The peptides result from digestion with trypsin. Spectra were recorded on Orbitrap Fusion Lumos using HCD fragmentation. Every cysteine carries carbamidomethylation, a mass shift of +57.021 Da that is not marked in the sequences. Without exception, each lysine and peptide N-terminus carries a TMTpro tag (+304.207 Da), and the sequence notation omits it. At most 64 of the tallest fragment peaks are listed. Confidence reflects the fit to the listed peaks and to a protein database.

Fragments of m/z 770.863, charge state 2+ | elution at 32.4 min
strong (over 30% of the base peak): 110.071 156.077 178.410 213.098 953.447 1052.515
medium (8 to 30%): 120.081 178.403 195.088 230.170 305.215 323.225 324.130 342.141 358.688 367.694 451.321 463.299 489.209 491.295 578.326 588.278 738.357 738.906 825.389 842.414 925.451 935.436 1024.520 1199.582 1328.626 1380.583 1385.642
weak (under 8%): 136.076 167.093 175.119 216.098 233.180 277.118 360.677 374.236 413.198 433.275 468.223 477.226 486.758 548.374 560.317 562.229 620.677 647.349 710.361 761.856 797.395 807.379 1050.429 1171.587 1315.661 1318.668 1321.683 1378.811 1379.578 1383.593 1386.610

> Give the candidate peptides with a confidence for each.
1. WSCSQVFEGH	firm, 99%

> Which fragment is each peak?
| m/z | ion |
|---|---|
| 110.071 | imm H |
| 120.081 | imm F |
| 156.077 | y1 |
| 195.088 | y2-H2O |
| 213.098 | y2 |
| 216.098 | internal-SQ |
| 277.118 | internal-FE |
| 305.215 | cleaved tag |
| 324.130 | y3-H2O |
| 342.141 | y3 |
| 463.299 | a1 |
| 489.209 | y4 |
| 491.295 | b1 |
| 560.317 | b2-H2O |
| 578.326 | b2 |
| 588.278 | y5 |
| 710.361 | a3 |
| 738.357 | b3 |
| 761.856 | precursor-H2O(2+) |
| 797.395 | a4 |
| 807.379 | b4-H2O |
| 825.389 | b4 |
| 925.451 | a5 |
| 935.436 | b5-H2O |
| 953.447 | b5 |
| 1024.520 | a6 |
| 1050.429 | y9 |
| 1052.515 | b6 |
| 1171.587 | a7 |
| 1199.582 | b7 |
| 1328.626 | b8 |
| 1385.642 | b9 |

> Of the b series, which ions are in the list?
b1, b2, b3, b4, b5, b6, b7, b8 and b9.

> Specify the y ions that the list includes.
y1, y2, y3, y4, y5 and y9.

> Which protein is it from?
Coatomer subunit beta' (COPB2, P35606), residues 132 to 141.

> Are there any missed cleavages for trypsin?
None.